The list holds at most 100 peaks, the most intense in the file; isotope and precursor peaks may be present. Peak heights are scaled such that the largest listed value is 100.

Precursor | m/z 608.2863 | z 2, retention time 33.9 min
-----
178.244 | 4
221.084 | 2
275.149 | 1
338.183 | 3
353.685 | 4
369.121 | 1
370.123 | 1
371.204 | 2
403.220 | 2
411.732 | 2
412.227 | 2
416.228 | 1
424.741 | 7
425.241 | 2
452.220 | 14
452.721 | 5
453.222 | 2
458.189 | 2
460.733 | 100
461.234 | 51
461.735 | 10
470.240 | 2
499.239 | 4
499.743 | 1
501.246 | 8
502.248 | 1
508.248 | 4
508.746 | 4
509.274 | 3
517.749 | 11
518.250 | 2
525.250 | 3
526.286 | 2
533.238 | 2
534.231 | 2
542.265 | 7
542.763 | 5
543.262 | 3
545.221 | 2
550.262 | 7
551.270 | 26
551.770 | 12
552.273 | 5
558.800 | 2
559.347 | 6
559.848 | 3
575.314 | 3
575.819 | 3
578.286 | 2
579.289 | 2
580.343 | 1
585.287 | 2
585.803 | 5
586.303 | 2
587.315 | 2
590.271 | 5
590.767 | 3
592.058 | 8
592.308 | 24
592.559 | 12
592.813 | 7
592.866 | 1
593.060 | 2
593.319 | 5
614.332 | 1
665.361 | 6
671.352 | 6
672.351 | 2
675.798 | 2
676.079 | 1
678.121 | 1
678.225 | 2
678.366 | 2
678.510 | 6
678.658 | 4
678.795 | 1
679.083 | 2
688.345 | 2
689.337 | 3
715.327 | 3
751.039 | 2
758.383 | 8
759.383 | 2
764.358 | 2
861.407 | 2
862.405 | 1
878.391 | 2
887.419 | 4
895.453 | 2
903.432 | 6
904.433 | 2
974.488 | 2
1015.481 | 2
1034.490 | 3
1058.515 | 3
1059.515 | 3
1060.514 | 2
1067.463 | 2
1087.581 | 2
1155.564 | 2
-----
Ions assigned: y2 (338.18), b4 (458.19), y8-18^2 (499.24), y8-18^2 M+1 (499.74), y3 (501.25), y3 M+1 (502.25), y8^2 (508.25), b9-18^2 (508.75), b9^2 (517.75), b9^2 M+1 (518.25), b5 (545.22), y4 (614.33), y5 (671.35), y5 M+1 (672.35), b7 (715.33), y6 (758.38), y6 M+1 (759.38), b8 (878.39), y7 (887.42), y8 (1015.48), b9 (1034.49)
Interpretation: AEQESGLYRY 99%
Modified residues: none
Molecular formula: C53H78N14O19
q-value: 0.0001
From protein: Midasin (MDN1, Q9NU22)
Organism: Homo sapiens
Precursor neutral mass: 1214.558 Da

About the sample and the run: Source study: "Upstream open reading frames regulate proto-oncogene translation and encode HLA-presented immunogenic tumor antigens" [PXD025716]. The material is from Homo sapiens. Sample conditions: material: CD34-enriched hematopoietic progenitor cells from mobilized blood; clinical group: benign (no hematological malignancy); extract: HLA class I peptides (W6/32 immunoaffinity); method: nano-LC-MS/MS, Orbitrap Fusion Lumos, CID, positive. Digestion: none; peptides measured without protease treatment. Fragment ions were generated by CID.